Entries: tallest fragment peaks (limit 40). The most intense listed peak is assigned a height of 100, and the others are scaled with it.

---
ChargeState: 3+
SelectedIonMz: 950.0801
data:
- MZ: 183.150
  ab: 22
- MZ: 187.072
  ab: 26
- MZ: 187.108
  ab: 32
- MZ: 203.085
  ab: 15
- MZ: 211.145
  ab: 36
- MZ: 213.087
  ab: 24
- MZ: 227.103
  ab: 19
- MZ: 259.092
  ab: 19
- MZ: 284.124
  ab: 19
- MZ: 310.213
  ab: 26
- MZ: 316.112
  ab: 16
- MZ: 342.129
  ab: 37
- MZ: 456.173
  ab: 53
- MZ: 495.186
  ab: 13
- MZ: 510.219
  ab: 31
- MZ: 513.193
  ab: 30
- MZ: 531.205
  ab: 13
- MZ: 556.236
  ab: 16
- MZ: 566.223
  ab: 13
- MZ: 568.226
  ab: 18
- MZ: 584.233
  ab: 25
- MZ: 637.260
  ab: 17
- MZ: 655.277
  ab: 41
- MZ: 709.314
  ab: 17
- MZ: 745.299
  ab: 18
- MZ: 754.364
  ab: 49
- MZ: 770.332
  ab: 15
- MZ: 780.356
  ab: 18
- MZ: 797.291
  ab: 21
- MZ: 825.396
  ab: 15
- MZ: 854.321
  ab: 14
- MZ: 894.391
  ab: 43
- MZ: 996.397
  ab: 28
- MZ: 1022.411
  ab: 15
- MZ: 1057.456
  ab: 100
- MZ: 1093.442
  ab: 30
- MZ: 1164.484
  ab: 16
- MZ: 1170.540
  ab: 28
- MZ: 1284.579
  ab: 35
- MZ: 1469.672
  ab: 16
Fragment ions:
187.072  b2
187.108  y2
284.124  int. DAP
310.213  int. PLV
316.112  b3
342.129  int. PDE
456.173  int. PEGGD
510.219  int. PAPDE
513.193  int. PEGGDG
568.226  int. PDEPE
655.277  y8-H2O
754.364  b7
770.332  y9
825.396  b8
996.397  y11-H2O
1093.442  y12-H2O
1164.484  y13-H2O
1284.579  b13
Putative peptide: GEEEPLVASEDGAVDAPAPDEPEGGDGAAP, about even, 60%; or none of these, about even, 40%
Precursor neutral mass: 2847.218 Da

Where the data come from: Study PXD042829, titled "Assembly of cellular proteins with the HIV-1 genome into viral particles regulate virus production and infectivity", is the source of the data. Organism(s): Homo sapiens. Sample conditions: strain: SupT1; material: whole-cell lysate; dataset: whole-cell proteome. Peptides were generated by digestion with trypsin. Acquired on Q Exactive. Multiply charged fragments may be listed at their singly charged m/z, since the data were charge-deconvoluted.